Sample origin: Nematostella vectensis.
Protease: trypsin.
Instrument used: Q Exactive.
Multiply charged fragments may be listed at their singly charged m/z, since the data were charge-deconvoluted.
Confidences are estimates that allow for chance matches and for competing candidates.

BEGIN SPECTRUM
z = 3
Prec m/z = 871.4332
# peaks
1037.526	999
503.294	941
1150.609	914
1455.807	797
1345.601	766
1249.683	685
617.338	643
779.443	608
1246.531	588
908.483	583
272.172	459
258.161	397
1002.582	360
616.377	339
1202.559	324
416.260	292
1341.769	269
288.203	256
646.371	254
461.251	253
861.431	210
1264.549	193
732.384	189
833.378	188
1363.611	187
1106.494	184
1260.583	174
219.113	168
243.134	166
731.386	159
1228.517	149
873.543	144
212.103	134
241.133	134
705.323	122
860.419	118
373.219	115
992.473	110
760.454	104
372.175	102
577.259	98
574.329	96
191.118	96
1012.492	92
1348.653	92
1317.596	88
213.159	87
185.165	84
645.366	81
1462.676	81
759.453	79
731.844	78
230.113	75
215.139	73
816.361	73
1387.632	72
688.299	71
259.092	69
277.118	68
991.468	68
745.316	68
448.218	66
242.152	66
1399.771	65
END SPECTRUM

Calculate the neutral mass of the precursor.
(m/z − 1.00728) × 3 = 2611.278 Da.

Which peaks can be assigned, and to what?
288.203: y2 | 416.260: y3 | 503.294: y4 | 616.377: y5 | 779.443: y6 | 908.483: y7 | 1037.526: y8 | 1150.609: y9 | 1249.683: y10 | 230.113: b2 | 448.218: b4 | 577.259: b5 | 705.323: b6 | 833.378: b8 | 1264.549: b13 | 1363.611: b14 | 1462.676: b15 | 212.103: b2-18 | 688.299: b6-17 | 745.316: b7-17 | 1246.531: b13-18 | 1345.601: b14-18 | 185.165: internal-VL-28 | 191.118: internal-AF-28 | 213.159: internal-VL | 215.139: internal-LE-28 | 219.113: internal-AF | 242.152: internal-QL | 243.134: internal-LE | 259.092: internal-EE | 277.118: internal-FE | 372.175: internal-LEE

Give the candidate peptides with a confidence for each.
1) QTAFEQGAGSEGTVVLEEYLSQLR [99%]

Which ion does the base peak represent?
Peak at m/z 1037.526, assigned y8: the last 8 residues (EEYLSQLR), charge 1+.

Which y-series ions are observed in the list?
y2, y3, y4, y5, y6, y7, y8, y9 and y10.

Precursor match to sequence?
Calculation gives m/z 871.4328, hence an error of +0.5 ppm.